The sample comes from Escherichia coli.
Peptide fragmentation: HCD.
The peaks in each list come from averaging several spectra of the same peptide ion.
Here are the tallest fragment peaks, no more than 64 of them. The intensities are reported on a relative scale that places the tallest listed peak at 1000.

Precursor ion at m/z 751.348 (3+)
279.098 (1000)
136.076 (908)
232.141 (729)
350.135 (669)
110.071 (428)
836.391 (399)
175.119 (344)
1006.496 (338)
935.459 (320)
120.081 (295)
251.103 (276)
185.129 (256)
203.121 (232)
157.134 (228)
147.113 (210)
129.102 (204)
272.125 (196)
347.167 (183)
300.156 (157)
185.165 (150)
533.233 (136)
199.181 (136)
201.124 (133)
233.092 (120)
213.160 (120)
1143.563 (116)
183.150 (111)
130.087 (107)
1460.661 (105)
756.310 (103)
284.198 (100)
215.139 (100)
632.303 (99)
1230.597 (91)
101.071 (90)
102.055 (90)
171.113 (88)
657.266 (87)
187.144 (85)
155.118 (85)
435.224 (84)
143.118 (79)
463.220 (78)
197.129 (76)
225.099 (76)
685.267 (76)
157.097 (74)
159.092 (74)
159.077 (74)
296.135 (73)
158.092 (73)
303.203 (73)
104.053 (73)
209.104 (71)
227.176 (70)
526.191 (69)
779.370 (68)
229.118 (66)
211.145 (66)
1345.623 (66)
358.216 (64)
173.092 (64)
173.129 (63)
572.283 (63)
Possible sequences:
- YDALVMVDDSHAVGFVGEN[Deamidated]GR (prob. 99%)
Modified residues: deamidation on N19; Elemental formula: C97H146N26O34S; Explained intensity: 76%; Source protein: 2-amino-3-ketobutyrate coenzyme A ligase (kbl, P0AB77); Protein's organism: Escherichia coli; Stretches of unproven order: Y1-D2, V5-D8, G17-E18
Identified fragments:
Imm-E: 102.055
Imm-M: 104.053
Imm-H: 110.071
Imm-F: 120.081
VG-CO internal: 129.102
Imm-Y: 136.076
AV-CO internal: 143.118
VG internal: 157.097
AL-CO internal: 157.134
y1-NH3+: 158.092
AV internal: 171.113
y1+: 175.119
AL internal: 185.129
LV-CO internal: 185.165
HA internal: 209.104
LV internal: 213.160
SH internal: 225.099
y2+: 232.141
a2+: 251.103
b2+: 279.098
ALV internal: 284.198
SHA internal: 296.135
DAL internal: 300.156
y3+: 347.167
b3+: 350.135
a4+: 435.224
b4+: 463.220
y5+: 533.233
y11++: 572.283
y6+: 632.303
y7+: 779.370
y8+: 836.391
y9+: 935.459
y10+: 1006.496
y11+: 1143.563
y12+: 1230.597
y13+: 1345.623